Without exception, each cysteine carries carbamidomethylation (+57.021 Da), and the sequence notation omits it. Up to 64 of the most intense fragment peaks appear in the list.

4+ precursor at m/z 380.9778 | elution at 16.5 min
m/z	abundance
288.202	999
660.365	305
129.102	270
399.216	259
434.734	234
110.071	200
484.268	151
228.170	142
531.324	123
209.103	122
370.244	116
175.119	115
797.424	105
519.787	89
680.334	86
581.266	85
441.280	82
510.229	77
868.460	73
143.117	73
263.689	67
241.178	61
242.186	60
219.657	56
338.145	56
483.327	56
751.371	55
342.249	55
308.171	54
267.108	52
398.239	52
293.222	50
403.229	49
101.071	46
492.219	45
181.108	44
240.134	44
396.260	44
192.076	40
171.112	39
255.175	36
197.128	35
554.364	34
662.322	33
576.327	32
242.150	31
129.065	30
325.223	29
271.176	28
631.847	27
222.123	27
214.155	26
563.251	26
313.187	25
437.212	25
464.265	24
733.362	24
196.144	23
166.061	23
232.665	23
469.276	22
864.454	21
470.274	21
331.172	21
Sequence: LKQLAVAHEKDIR, very strong
Formula: C67H117N21O19
Theoretical neutral mass: 1519.8835 Da
Precursor mass error: -0.9 ppm
Bonds covered: 11 of 12
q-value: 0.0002
Taxon: Homo sapiens
Measured neutral mass: 1519.882 Da
Interpreted peaks: 101.071 -> immonium Q, 110.071 -> immonium H, 143.117 -> AV-CO internal, 171.112 -> AV internal, 175.119 -> y1, 181.108 -> AH-CO internal, 209.103 -> AH internal, 214.155 -> QL-CO internal, 242.150 -> QL internal, 242.186 -> b2, 267.108 -> HE internal, 271.176 -> y2-NH3, 288.202 -> y2, 308.171 -> VAH internal, 313.187 -> QLA internal, 338.145 -> AHE internal, 342.249 -> a3, 370.244 -> b3, 399.216 -> y6++, 403.229 -> y3, 434.734 -> y7++, 437.212 -> VAHE internal, 441.280 -> KQLA internal, 483.327 -> b4, 484.268 -> y8++, 510.229 -> HEKD internal, 519.787 -> y9++, 531.324 -> y4, 554.364 -> b5, 576.327 -> y10++, 631.847 -> y11-NH3++, 660.365 -> y5, 797.424 -> y6, 868.460 -> y7

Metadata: This one is from Homo sapiens. Experimental condition: material: right atrium biopsy; clinical group: mitral valve regurgitation; fraction: 12. Digestion of the proteins employed trypsin. MS instrument: Q Exactive | fragmentation: HCD.